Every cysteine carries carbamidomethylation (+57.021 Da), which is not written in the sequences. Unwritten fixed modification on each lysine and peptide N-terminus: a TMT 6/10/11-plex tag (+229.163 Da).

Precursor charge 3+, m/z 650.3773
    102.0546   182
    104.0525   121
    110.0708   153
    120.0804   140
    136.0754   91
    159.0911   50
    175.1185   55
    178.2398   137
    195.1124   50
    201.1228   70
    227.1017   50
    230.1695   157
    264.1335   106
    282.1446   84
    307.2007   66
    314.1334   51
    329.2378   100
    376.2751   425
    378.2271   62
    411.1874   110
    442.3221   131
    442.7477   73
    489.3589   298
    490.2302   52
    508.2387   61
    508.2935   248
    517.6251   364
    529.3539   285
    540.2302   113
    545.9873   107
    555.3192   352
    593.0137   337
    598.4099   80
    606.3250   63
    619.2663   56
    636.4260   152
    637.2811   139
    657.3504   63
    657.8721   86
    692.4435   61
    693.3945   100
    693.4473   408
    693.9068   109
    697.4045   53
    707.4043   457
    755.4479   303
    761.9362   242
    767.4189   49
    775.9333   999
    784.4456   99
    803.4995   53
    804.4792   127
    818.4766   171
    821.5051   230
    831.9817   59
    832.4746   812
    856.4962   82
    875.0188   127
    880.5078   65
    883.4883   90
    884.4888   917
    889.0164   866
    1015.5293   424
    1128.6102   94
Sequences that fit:
1. VLSPEEMLQGFLK - 99%
Modified residues: only the fixed ones | Monoisotopic mass: 1948.1109 Da | Precursor error: -0.4 ppm | Intensity explained: 38% | Cleavages seen: 11 of 12 | Protein: AB hydrolase-1 domain-containing protein (SERHL2, A0ABI7YL03) | Residues: 163-175 | Organism: Felis catus | Order taken from the database: P4-E5
Peak identities: imm(E) at 102.05, imm(M) at 104.05, imm(F) at 120.08, cleaved tag at 230.17, internal-SPE at 314.13, b1 at 329.24, y1 at 376.28, b2 at 442.32, y2 at 489.36, b3 at 529.35, y3 at 636.43, y4 at 693.45, b5 at 755.45, y5-NH3 at 804.48, y5 at 821.51, a6 at 856.50, b6 at 884.49, b7 at 1015.53, b8 at 1128.61

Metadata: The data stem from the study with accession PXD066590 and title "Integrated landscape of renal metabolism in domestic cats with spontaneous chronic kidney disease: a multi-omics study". Source species: Felis catus. Experimental condition: material: kidney medulla. The proteins had been digested by trypsin. Recorded on Orbitrap Fusion Lumos.